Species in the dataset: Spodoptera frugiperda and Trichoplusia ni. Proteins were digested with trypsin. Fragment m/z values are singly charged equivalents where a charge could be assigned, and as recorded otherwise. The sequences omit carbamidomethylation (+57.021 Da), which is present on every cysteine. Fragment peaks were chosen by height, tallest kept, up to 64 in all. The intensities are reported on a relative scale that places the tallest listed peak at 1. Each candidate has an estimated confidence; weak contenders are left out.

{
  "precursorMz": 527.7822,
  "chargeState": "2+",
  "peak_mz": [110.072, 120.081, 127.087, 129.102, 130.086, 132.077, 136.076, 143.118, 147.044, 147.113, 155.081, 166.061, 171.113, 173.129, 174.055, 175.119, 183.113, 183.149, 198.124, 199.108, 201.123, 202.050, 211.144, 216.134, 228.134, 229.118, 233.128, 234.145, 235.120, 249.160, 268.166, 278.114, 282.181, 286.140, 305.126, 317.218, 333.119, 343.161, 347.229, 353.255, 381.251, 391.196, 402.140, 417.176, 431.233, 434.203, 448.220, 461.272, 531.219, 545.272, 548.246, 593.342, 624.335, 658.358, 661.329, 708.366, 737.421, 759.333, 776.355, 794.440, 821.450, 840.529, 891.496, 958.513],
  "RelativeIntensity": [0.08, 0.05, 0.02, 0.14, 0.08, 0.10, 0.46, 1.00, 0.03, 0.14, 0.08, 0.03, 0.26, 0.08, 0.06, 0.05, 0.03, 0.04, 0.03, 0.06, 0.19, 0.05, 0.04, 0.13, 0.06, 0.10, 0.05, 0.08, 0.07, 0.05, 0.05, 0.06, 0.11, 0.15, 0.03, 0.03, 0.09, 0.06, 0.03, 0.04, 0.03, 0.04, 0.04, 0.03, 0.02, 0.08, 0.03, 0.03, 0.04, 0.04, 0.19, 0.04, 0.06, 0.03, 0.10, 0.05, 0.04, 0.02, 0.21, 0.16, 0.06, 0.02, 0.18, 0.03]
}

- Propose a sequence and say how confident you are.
  1. YPGLYNISK, probability 99%

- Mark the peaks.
  129.102,y1-H2O
130.086,y1-NH3
136.076,imm(Y)
147.113,y1
216.134,y2-H2O
233.128,a2
234.145,y2
268.166,PGL internal
347.229,y3
391.196,LYN internal
431.233,b4
448.220,GLYN internal
461.272,y4
545.272,PGLYN internal
624.335,y5
658.358,PGLYNI internal
737.421,y6
794.440,y7
891.496,y8